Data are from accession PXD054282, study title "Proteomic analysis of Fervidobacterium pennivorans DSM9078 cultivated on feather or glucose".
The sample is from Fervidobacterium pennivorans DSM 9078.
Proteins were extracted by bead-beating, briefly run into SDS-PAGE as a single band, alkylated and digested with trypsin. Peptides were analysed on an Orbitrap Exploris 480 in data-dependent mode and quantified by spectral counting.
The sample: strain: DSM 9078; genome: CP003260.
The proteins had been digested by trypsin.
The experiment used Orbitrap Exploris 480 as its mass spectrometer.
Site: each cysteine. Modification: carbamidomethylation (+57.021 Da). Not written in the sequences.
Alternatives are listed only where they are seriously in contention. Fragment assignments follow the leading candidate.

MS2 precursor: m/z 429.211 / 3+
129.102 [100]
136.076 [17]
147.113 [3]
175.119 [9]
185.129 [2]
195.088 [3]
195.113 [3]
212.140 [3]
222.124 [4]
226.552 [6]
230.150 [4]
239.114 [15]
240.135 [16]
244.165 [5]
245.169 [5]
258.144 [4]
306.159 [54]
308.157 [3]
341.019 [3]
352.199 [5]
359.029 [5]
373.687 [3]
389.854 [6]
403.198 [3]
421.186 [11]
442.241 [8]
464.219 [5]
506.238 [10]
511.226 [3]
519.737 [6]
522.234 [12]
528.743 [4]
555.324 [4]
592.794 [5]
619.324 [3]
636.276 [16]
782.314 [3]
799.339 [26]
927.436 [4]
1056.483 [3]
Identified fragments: y1 = 175.119 | y2 = 306.159 | y3 = 421.186 | y4 = 522.234 | y5 = 636.276 | y6 = 799.339 | y7 = 927.436 | y7^2 = 464.219 | y8 = 1056.483 | y8^2 = 528.743 | y9^2 = 592.794 | b2 = 230.150 | y6-17 = 782.314 | y8-18^2 = 519.737 | b2-18 = 212.140 | internal KE-18 = 240.135 | internal KE = 258.144 | imm Y = 136.076
Candidate peptides:
1. TKEKYNTDMR, probability 99%
Modifications: none | Calculated monoisotopic mass: 1284.6132 Da | Explained intensity: 50% | Cleavages seen: 9 of 9 | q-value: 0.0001 | Taxon: Fervidobacterium pennivorans | Neutral mass: 1284.611 Da | Stretches of unproven order: none